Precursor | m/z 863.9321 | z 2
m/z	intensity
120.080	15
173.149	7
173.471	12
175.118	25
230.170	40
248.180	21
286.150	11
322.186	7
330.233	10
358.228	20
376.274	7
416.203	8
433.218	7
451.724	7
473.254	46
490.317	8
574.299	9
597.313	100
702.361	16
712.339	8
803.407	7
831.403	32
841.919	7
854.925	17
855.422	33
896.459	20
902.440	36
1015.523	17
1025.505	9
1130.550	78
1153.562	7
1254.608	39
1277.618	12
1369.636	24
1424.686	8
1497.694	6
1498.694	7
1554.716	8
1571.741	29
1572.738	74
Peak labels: 175.118 is y1, 597.313 is y4, 712.339 is y5, 896.459 is y7, 1025.505 is y8, 1153.562 is y9, 1254.608 is y10, 1369.636 is y11, 358.228 is b1, 473.254 is b2, 574.299 is b3, 702.361 is b4, 831.403 is b5, 902.440 is b6, 1015.523 is b7, 1130.550 is b8, 1277.618 is b9, 1424.686 is b10, 286.150 is y2-NH3, 433.218 is y3-NH3, 330.233 is a1, 803.407 is a5, 854.925 is prec-H2O++, 855.422 is prec-NH3++, 120.080 is Imm-F, 230.170 is whole tag
Suggested sequence: (tmt)-QDTQEAIDFFQR
P(correct): 0.99
Formula: C73[13C]4H116N19[15N]O25
Monoisotopic mass: 1725.8525 Da
Precursor mass error: -1.7 ppm
Protein match: alcohol dehydrogenase (CTHT_0004620, G0RXX4)
Protein's organism: Chaetomium thermophilum
Observed mass: 1725.850 Da
Stretches of unproven order: none

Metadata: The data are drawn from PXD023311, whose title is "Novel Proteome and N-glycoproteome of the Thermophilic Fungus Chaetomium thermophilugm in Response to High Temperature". organism=Thermochaetoides thermophila. Conditions of this sample: strain: CGMCC 3.17990; material: mycelium; medium: CCM medium; time: 3 days growth; temperature: 30, 50 and 55 °C mixed in one TMT set; fraction: 9. Enzymatic digestion was performed using trypsin. Instrument: Q Exactive Plus, HCD.